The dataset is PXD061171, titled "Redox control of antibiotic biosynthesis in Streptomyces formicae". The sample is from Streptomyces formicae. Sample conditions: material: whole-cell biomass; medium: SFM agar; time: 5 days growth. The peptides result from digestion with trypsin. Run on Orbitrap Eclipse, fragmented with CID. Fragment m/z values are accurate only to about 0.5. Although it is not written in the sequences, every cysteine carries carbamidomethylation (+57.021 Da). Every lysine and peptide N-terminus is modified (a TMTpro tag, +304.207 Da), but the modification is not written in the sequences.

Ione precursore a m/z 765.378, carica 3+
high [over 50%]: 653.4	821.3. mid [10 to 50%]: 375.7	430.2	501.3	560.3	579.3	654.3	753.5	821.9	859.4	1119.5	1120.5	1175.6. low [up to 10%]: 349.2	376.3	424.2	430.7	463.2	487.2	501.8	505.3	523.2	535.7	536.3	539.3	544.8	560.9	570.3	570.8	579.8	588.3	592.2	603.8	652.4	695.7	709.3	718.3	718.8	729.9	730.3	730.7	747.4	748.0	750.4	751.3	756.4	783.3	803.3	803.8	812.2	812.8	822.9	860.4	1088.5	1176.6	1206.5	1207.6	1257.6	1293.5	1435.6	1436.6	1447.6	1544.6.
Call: AYNPPPGSSPYPGLECAGR
P(correct): 0.99
Mods: only the fixed ones | Elemental formula: C95[13C]7H153N25[15N]2O31S | Calculated monoisotopic mass: 2293.1122 Da | Share of listed intensity explained: 67% | Backbone bonds with an ion: 11 of 18 | Protein match: Quinone oxidoreductase (KY5_4126, A0A291QCE0) | Location: 50-68 | Cleavage: one end was not made by the enzyme | Order not fixed by the main ion series: P6-G7, P10-Y11, P12-L14, C16-R19
Matched peaks: 375.7 [b4^2+], 376.3 [b1], 430.2 [y8^2+], 463.2 [y4], 501.3 [b7^2+], 539.3 [b2], 560.3 [y10^2+], 579.3 [b9-18^2+], 588.3 [b9^2+], 592.2 [y5], 603.8 [y11^2+], 653.4 [b3], 654.3 [b3 iso1], 718.3 [b11^2+], 750.4 [b4], 751.3 [b4 iso1], 821.3 [y16^2+], 859.4 [y8], 860.4 [y8 iso1], 1088.5 [b8], 1119.5 [y10], 1120.5 [y10 iso1], 1175.6 [b9], 1176.6 [b9 iso1], 1206.5 [y11], 1207.6 [y11 iso1], 1293.5 [y12], 1435.6 [b11], 1436.6 [b11 iso1], 1447.6 [y14], 1544.6 [y15]